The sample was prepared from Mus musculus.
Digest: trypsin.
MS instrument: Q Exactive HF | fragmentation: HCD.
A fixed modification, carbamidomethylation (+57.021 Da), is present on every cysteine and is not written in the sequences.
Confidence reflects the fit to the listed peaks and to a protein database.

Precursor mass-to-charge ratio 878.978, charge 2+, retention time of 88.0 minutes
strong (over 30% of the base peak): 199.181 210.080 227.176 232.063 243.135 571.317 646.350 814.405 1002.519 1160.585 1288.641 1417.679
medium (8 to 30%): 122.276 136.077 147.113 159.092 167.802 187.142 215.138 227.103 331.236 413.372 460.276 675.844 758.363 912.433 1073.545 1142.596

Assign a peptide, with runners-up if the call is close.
{"LLLEQSANEIWEAIK": "confident"}

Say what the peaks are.
147.113: y(1)
331.236: y(3)
460.276: y(4)
646.350: y(5)
1002.519: y(8)
1073.545: y(9)
1160.585: y(10)
1288.641: y(11)
1417.679: y(12)
227.176: b(2)
1142.596: y(10)-H2O
199.181: a(2)
159.092: imm. W

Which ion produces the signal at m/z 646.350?
The ion y(5) accounts for m/z 646.350: the last 5 residues (WEAIK), charge 1+.

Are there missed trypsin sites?
Zero.

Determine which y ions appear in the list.
y1, y3, y4, y5, y8, y9, y10, y11 and y12.

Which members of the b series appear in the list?
b2.